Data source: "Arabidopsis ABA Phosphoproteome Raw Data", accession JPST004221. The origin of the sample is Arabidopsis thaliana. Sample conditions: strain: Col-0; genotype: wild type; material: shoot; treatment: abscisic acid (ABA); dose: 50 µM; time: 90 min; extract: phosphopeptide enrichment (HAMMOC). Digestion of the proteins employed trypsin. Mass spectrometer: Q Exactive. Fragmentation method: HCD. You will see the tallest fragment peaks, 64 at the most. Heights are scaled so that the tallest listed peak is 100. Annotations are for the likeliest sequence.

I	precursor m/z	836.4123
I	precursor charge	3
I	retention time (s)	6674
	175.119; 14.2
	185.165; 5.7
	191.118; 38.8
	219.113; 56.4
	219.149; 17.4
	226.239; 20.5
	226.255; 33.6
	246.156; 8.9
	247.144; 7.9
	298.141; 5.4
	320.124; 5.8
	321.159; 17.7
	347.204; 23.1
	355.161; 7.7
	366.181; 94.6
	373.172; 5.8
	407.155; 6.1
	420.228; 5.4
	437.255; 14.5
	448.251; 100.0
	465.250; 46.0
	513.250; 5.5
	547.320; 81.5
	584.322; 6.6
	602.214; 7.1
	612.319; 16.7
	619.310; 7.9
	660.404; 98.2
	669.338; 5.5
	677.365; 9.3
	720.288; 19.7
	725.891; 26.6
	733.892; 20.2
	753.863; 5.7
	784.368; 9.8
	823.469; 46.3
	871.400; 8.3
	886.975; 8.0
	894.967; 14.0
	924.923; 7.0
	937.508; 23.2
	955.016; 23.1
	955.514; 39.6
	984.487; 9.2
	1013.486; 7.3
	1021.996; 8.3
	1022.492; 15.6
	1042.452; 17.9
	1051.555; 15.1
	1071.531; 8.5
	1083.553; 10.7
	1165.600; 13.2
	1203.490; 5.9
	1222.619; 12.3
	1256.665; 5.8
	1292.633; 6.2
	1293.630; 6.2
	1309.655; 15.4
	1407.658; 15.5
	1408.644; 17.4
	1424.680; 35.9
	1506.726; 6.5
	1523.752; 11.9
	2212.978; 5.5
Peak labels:
y1 +R	175.119
y2 +A	246.156
y3 +T	347.204
y4 +T	448.251
y5 +V	547.320
y6 +L	660.404
y7 +Y	823.469
y8 +N	937.508
y9 +N	1051.555
y10 +N	1165.600
y11 +G	1222.619
y12 +S	1309.655
y13 +D	1424.680
y14 +V	1523.752
y19^2	1021.996
y20^2 +V	1071.531
b2 +AF	219.113
b3 +F	366.181
b4 +V	465.250
b5 +F	612.319
b6 +G	669.338
b7 +D	784.368
b8 +S	871.400
b9 +L	984.487
b10 +V	1083.553
y12-NH3	1292.633
y13-NH3	1407.658
y14-NH3	1506.726
y14-NH3^2	753.863
y19-NH3^2	1013.486
a2	191.118
a4	437.255
a5	584.322
int FV-CO	219.149
int FV	247.144
int FGD	320.124
int GDSL	373.172
int FGDS	407.155
y19^2 M+1	1022.492
y12-NH3 M+1	1293.630
Interpretation: AFFVFGDSLVDSGNNNYLVTTAR, probability 0.99
Monoisotopic mass: 2506.2129 Da
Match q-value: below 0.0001
Measured neutral mass: 2506.215 Da